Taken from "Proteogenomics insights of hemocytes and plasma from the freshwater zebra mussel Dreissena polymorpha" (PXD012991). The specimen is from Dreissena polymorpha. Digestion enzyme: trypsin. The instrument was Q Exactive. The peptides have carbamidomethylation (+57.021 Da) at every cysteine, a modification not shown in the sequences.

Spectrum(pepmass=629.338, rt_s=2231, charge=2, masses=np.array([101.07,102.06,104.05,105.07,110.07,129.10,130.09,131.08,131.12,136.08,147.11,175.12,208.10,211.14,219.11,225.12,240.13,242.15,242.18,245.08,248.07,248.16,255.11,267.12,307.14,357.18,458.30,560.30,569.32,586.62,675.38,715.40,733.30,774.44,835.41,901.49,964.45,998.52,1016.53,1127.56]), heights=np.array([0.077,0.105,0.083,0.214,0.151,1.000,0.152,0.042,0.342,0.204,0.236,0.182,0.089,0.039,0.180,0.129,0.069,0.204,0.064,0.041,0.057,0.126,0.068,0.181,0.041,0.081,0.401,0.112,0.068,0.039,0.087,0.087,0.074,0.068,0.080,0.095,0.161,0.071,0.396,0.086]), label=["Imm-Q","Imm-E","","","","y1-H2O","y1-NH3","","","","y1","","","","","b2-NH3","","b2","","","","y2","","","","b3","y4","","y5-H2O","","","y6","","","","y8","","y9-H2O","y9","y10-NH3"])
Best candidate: LQDSVQEPLTK
Posterior probability: 0.99
Calculated mass: 1256.6612 Da
Bond coverage: 6 of 10
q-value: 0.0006
From protein: BAR domain-containing protein (DPMN_078121, A0A9D3YRW2)
Position in protein: 113-123
Neutral mass: 1256.661 Da
Stretches of unproven order: L1-Q2, S4-V5, Q6-E7, P8-L9